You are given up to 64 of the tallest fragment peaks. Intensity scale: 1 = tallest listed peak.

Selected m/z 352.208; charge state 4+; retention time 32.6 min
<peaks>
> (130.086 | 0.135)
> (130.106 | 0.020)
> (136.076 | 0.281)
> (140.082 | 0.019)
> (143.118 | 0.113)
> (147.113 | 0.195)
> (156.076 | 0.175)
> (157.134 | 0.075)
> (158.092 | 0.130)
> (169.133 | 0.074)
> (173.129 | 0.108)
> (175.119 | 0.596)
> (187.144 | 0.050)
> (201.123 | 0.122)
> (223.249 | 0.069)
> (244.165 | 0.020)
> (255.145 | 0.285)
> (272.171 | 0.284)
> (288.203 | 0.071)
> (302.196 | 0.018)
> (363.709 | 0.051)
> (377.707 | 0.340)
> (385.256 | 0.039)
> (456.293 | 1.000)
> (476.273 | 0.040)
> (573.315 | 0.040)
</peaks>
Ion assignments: 175.12 y1, 272.17 y2, 385.26 y3, 456.29 y4, 377.71 b6++, 158.09 y1-NH3, 255.15 y2-NH3
Candidate: RNRNVNPVALPR
Probability correct: 0.90
Modified residues: none
Chemical formula: C59H104N24O16
Calculated monoisotopic mass: 1404.8062 Da
Explained intensity: 61%
Bond coverage: 5 of 11
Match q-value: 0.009
From protein: Cathepsin G (CTSG, P08311)
Taxon: Homo sapiens
Measured neutral mass: 1404.803 Da
Order not shown by the fragments: R1-N6, P7-V8

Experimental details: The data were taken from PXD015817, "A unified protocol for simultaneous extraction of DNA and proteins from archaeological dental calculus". The sample analysed here came from Homo sapiens. The sample: material: archaeological dental calculus. Proteins were digested with trypsin. Instrument for these spectra: Q Exactive.